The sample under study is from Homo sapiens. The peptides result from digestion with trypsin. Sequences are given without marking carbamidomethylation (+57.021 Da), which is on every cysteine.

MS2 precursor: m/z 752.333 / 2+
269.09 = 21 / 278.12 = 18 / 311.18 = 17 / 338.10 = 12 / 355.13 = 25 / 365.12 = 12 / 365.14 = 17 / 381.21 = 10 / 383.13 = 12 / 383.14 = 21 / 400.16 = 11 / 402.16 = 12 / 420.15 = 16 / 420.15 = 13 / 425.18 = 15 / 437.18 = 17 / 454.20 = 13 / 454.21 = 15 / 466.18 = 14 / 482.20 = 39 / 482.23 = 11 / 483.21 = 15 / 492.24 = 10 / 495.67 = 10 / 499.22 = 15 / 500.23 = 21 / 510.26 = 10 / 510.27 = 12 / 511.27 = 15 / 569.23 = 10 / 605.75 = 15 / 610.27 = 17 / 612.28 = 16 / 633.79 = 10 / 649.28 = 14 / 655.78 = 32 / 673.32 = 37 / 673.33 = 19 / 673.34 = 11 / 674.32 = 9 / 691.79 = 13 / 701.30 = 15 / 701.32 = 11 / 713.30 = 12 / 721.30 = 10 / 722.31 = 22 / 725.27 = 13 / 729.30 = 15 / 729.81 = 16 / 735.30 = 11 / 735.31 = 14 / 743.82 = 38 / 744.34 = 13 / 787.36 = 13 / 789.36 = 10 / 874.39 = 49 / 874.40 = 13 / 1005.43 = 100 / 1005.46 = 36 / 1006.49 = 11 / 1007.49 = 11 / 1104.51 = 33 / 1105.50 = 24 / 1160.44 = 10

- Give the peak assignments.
  269.09 is b3-NH3; 381.21 is y3; 383.13 is b4-NH3; 400.16 is b4; 482.20 is b5-NH3; 492.24 is y4-H2O; 499.22 is b5; 510.26 is y4; 673.32 is y5; 743.82 is p-NH3++; 787.36 is y6; 874.39 is y7; 1005.43 is y8; 1104.51 is y9

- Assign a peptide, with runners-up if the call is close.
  {"GNNNVMSNYEAYK": "99%"}

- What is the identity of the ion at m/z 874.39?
  The signal at m/z 874.39 corresponds to y7, namely the last 7 residues (SNYEAYK), charge 1+.

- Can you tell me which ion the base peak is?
  At m/z 1005.43: y8, corresponding to the last 8 residues (MSNYEAYK), charge 1+.

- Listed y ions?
  y3, y4, y5, y6, y7, y8 and y9.

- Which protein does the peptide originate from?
  ATP-dependent RNA helicase DDX42 (DDX42, Q86XP3), residues 674 to 686.